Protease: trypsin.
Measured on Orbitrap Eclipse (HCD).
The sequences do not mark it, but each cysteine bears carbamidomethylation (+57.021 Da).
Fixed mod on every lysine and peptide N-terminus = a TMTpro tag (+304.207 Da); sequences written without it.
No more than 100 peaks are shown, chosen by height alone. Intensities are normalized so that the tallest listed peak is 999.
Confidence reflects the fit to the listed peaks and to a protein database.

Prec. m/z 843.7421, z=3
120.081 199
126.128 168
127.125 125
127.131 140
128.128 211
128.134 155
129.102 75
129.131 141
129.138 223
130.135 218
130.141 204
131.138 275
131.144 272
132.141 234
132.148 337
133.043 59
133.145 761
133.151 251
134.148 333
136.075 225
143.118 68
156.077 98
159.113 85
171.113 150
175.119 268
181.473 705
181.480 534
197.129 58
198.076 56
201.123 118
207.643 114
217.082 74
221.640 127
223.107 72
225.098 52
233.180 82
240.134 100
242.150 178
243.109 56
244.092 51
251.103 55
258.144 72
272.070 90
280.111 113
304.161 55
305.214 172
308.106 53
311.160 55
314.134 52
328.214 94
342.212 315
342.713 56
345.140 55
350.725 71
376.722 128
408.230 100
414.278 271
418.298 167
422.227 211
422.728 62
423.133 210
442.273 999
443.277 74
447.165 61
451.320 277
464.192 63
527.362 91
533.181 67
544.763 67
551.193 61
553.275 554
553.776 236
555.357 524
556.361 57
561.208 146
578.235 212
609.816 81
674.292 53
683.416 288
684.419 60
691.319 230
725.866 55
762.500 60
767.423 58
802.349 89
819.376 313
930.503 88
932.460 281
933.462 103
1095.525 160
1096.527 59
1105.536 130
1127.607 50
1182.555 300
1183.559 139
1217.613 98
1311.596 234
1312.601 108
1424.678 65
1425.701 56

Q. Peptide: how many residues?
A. Number of residues: 17.

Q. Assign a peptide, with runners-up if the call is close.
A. HIQCFDLESYLQLNCER (prob. 0.99)

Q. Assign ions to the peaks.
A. 175.119: y1; 304.161: y2; 464.192: y3; 578.235: y4; 691.319: y5; 819.376: y6; 932.460: y7; 1095.525: y8; 1182.555: y9; 1311.596: y10; 1424.678: y11; 442.273: b1; 221.640: b1^2+; 555.357: b2; 683.416: b3; 342.212: b3^2+; 422.227: b4^2+; 1105.536: b6; 553.275: b6^2+; 609.816: b7^2+; 447.165: y3-17; 561.208: y4-17; 674.292: y5-17; 802.349: y6-17; 544.763: b6-17^2+; 414.278: a1; 527.362: a2; 217.082: internal ES; 223.107: internal SY-28; 242.150: internal IQ; 251.103: internal SY; 280.111: internal CF-28; 308.106: internal CF; 423.133: internal CFD; 551.193: internal QCFD; 120.081: imm(F); 133.043: imm(C(cam)); 136.075: imm(Y); 305.214: whole tag; 126.128: reporter; 127.125: reporter; 127.131: reporter; 128.128: reporter; 128.134: reporter; 129.131: reporter; 129.138: reporter; 130.135: reporter; 130.141: reporter; 131.138: reporter; 131.144: reporter; 132.141: reporter; 132.148: reporter; 133.145: reporter; 133.151: reporter; 134.148: reporter; 342.713: b3^2+ M+1; 422.728: b4^2+ M+1; 443.277: b1 M+1; 553.776: b6^2+ M+1; 556.361: b2 M+1; 684.419: b3 M+1; 933.462: y7 M+1; 1096.527: y8 M+1; 1183.559: y9 M+1; 1312.601: y10 M+1